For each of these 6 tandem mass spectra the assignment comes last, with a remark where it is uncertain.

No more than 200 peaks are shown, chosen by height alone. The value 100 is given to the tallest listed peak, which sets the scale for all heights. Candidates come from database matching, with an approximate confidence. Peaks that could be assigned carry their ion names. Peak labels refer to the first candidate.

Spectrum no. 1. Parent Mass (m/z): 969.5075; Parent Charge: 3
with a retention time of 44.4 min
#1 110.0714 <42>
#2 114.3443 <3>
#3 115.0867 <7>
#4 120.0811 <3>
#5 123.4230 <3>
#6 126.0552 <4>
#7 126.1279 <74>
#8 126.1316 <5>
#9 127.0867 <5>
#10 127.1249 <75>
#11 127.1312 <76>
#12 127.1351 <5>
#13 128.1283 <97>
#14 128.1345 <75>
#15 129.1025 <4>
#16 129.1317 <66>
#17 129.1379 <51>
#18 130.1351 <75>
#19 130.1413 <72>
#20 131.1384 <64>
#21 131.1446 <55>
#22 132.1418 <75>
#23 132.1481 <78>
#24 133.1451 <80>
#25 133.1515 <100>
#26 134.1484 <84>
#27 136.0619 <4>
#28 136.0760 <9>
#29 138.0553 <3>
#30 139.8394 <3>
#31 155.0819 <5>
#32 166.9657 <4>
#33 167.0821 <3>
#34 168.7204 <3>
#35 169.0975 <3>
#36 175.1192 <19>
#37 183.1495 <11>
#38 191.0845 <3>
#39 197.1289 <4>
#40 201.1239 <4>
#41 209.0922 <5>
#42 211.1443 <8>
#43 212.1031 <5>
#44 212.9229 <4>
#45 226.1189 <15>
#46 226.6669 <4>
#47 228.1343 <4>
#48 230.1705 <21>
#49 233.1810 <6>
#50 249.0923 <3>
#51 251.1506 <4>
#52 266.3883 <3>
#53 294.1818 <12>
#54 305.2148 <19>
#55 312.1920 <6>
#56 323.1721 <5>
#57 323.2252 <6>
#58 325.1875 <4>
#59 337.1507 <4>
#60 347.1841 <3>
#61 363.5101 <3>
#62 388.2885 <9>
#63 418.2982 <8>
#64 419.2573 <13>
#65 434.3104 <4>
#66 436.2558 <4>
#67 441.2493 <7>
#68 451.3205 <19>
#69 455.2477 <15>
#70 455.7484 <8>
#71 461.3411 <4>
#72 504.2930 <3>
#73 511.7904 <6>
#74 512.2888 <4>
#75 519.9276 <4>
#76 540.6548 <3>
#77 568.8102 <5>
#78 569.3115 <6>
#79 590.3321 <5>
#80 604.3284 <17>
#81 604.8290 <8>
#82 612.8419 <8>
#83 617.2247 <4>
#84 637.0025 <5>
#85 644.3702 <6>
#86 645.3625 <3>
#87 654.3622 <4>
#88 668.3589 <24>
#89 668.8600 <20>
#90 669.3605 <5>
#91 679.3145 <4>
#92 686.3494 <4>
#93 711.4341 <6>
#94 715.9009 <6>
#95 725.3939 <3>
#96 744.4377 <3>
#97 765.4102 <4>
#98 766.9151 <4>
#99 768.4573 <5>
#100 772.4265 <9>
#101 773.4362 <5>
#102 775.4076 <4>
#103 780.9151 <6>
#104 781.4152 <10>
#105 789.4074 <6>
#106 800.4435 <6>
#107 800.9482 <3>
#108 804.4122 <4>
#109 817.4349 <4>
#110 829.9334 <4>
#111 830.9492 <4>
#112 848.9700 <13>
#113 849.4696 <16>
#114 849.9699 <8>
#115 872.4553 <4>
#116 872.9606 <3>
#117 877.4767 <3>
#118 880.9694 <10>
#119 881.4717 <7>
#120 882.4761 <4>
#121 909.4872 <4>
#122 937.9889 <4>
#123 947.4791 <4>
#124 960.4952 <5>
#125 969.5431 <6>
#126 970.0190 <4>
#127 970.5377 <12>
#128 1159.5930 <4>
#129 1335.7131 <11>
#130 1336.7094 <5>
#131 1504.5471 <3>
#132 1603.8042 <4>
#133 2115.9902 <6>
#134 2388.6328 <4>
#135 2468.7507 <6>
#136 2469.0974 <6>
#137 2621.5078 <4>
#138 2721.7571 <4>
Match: no confident match
Precursor neutral mass: 2905.501 Da

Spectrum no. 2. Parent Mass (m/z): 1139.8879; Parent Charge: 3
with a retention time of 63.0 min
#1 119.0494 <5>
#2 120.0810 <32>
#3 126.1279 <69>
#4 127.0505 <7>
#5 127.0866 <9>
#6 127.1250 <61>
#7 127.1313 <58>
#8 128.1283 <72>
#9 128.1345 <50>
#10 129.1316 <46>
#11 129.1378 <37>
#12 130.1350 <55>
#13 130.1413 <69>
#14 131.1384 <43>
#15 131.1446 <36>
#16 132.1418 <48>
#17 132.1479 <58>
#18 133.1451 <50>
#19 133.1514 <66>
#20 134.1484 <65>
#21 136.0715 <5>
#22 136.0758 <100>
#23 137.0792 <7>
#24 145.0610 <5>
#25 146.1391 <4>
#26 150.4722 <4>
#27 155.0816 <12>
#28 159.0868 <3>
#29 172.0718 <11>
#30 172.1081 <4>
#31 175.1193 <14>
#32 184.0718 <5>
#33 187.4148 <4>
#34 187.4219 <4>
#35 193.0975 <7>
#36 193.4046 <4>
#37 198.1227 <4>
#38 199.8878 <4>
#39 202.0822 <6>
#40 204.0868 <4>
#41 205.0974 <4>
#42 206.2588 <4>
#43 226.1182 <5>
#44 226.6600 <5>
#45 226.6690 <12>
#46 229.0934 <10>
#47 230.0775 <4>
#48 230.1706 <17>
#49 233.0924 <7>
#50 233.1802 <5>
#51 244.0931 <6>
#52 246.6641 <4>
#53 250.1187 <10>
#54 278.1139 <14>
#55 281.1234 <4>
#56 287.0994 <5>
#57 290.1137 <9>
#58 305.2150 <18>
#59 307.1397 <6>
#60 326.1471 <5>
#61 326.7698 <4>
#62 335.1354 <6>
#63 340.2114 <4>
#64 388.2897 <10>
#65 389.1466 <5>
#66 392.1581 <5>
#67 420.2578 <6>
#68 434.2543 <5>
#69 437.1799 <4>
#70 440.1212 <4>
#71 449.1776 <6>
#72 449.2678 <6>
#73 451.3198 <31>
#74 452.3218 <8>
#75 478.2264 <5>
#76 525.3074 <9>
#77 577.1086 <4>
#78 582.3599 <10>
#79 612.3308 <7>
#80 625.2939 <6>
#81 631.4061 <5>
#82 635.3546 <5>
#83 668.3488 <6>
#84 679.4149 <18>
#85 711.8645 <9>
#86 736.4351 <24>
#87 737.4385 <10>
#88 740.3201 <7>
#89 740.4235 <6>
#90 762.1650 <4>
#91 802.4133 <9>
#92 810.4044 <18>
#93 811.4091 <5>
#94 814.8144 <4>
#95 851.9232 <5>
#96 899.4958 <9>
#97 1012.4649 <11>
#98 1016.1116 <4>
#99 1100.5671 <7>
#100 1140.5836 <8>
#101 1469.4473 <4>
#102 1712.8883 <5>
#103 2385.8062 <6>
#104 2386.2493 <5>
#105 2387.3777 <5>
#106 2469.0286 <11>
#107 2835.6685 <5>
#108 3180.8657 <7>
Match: unassigned
Precursor neutral mass: 3416.642 Da

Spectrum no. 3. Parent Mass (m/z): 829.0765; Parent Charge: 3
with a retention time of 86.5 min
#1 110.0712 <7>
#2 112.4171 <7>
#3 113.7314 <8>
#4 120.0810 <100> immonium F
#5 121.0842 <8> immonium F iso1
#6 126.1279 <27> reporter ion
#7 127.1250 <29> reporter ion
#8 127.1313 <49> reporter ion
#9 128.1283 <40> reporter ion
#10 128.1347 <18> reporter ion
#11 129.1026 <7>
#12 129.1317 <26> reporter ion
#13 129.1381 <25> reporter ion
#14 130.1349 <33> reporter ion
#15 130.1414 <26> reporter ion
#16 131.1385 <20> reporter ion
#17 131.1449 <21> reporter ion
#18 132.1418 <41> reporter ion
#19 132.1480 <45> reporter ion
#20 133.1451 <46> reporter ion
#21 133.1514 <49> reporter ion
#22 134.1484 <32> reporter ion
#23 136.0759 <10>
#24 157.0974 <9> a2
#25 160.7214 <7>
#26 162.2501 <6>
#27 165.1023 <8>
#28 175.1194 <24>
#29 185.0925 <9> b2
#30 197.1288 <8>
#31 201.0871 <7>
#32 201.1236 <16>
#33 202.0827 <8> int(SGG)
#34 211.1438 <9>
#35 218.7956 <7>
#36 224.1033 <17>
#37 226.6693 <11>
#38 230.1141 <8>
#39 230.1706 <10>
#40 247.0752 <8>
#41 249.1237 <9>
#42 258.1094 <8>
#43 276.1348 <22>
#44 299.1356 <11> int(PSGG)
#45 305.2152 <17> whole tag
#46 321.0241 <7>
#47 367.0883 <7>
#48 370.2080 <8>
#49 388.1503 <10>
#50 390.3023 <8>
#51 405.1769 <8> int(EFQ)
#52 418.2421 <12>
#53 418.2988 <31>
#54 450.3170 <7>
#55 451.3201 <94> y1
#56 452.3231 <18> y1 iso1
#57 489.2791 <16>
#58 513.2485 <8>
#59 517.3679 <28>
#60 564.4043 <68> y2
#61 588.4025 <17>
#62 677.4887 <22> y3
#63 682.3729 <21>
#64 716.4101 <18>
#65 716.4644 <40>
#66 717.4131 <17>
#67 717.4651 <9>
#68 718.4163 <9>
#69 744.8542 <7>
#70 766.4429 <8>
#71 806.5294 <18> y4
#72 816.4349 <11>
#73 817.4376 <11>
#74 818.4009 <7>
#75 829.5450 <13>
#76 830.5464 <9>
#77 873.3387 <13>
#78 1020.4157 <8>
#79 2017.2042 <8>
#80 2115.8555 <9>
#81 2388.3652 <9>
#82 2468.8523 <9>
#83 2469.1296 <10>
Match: (ac)-AAPSGGVNCEEFAEFQELLK(tmtpro)
Match probability: 0.90
Calculated monoisotopic mass: 2484.2167 Da; Explained intensity: 59%; Bond coverage: 5 of 19; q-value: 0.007; Precursor neutral mass: 2484.208 Da

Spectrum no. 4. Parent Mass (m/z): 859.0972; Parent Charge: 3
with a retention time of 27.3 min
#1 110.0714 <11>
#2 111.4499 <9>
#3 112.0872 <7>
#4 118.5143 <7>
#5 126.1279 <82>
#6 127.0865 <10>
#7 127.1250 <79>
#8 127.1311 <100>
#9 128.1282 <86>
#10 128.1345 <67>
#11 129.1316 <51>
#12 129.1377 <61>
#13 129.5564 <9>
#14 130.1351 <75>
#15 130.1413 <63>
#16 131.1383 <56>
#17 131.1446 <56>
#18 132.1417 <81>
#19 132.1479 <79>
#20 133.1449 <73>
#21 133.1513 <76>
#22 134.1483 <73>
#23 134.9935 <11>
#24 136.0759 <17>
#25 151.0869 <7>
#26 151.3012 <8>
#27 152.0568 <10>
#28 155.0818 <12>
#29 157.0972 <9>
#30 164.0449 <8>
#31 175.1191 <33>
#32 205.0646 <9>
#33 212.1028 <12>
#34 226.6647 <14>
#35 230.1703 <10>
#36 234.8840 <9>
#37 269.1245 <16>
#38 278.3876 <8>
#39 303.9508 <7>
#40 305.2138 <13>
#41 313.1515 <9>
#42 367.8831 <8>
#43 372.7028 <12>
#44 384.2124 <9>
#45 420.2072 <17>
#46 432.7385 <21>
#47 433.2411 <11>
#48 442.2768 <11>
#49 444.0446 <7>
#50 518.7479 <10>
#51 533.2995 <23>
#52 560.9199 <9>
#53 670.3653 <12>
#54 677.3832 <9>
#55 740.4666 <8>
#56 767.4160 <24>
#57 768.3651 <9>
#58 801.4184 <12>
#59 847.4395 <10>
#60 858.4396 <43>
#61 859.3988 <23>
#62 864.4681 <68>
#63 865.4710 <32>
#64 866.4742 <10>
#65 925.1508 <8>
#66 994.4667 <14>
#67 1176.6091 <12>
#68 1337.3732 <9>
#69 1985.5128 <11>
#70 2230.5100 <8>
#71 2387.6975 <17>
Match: unassigned
Precursor neutral mass: 2574.270 Da

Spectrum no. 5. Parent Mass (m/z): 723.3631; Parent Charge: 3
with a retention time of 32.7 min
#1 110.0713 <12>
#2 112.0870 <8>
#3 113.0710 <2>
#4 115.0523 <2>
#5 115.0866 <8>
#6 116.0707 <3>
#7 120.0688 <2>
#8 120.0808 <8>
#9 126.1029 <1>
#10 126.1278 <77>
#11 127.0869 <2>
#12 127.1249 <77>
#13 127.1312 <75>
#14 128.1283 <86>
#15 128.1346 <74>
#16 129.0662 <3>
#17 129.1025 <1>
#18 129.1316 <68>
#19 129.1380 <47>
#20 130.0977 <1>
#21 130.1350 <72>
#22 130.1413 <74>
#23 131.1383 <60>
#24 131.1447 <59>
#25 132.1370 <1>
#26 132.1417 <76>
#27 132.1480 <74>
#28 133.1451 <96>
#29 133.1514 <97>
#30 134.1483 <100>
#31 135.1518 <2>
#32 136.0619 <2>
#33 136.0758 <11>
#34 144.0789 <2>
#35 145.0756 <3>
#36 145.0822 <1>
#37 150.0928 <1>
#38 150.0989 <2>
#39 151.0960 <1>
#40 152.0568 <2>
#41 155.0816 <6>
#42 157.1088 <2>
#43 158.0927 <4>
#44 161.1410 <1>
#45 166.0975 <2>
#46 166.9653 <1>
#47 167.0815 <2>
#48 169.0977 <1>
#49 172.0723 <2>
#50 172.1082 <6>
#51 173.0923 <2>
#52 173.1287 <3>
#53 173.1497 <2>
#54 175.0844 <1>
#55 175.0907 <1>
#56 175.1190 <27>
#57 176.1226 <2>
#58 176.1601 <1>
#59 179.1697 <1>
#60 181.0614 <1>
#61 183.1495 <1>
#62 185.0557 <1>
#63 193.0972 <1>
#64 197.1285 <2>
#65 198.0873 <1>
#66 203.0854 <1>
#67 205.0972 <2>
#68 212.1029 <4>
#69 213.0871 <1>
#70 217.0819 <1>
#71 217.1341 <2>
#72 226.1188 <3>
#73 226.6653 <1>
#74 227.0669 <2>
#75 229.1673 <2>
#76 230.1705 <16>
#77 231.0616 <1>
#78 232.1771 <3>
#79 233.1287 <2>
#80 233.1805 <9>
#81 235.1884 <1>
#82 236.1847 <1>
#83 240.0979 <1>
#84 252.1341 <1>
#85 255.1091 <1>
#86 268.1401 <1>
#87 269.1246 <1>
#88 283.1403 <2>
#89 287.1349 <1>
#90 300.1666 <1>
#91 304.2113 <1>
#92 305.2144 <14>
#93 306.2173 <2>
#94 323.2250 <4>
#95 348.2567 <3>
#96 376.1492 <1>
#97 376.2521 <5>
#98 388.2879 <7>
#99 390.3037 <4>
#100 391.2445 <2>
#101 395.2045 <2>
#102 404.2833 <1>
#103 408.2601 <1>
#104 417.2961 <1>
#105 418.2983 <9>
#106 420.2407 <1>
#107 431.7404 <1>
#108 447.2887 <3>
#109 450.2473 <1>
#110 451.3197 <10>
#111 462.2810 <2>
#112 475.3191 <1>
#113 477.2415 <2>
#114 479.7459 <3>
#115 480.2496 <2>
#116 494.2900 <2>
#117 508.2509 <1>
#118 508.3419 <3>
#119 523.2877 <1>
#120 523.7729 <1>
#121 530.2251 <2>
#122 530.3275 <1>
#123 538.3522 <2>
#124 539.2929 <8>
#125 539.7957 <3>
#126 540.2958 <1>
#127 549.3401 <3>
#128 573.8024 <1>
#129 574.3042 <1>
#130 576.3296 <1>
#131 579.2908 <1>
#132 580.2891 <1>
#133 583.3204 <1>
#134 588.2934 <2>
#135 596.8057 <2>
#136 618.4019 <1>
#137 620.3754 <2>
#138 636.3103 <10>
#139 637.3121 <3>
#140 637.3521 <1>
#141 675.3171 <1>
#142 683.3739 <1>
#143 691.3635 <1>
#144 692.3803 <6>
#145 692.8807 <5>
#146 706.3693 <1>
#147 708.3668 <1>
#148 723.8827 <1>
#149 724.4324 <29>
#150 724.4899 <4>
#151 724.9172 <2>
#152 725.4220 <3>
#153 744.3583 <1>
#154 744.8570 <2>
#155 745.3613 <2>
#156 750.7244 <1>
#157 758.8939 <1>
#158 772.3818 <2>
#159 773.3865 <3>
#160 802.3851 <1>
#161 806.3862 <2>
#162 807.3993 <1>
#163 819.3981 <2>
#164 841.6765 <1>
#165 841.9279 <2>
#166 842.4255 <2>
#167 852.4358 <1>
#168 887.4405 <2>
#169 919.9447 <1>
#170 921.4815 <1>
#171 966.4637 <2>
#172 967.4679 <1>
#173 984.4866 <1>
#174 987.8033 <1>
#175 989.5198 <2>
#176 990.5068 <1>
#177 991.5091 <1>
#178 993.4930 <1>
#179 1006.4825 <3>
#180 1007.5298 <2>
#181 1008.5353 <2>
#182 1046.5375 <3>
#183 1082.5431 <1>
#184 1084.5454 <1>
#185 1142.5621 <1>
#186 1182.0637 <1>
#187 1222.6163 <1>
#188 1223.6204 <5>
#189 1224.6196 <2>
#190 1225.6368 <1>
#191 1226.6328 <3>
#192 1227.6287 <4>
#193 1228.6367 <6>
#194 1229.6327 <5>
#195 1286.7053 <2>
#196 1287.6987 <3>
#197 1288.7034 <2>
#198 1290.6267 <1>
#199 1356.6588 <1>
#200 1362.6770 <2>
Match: none found
Precursor neutral mass: 2167.067 Da

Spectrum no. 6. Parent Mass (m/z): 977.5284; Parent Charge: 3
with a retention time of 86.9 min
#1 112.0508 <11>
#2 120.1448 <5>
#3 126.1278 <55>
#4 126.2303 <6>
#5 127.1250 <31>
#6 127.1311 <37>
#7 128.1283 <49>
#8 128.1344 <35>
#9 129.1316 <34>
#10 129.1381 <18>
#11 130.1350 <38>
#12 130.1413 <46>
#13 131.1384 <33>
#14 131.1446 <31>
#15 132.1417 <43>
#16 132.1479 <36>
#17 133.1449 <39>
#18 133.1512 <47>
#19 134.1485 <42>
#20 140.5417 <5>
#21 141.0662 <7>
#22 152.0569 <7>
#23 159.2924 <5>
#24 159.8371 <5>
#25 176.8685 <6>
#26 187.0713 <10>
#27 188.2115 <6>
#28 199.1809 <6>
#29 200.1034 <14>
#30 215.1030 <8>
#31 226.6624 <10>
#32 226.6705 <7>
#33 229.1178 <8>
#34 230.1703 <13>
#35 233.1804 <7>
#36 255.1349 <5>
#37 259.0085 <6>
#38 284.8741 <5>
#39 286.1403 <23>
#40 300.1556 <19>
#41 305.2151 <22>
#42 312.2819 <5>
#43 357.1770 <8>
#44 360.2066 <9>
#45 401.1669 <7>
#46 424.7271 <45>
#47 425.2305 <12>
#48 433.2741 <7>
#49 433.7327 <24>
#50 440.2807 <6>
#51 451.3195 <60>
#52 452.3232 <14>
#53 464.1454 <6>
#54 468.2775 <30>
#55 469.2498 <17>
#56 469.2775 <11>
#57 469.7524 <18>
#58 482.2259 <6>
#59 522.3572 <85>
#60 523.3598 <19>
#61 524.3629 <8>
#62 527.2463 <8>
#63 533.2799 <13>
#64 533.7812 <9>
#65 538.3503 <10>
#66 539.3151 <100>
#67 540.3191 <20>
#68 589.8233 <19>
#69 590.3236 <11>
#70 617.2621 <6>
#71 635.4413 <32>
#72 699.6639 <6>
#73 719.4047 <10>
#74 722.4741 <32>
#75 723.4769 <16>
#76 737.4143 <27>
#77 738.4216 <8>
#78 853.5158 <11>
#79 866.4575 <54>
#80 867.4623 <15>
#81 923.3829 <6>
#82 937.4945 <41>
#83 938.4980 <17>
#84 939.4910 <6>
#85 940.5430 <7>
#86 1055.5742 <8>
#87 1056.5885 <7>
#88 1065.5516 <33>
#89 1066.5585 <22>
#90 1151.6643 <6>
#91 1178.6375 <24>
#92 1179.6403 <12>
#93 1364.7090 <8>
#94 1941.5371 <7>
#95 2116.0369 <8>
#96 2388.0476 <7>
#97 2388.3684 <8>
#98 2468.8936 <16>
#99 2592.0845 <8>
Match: unassigned
Precursor neutral mass: 2929.563 Da

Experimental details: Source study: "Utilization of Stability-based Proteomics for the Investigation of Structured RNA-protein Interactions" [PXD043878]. The sample was prepared from Homo sapiens. The sample: strain: LNCaP; material: nuclear lysate. Protein digestion was performed with trypsin. Mass spectrometer: Orbitrap Exploris 480. Fragmentation method: HCD.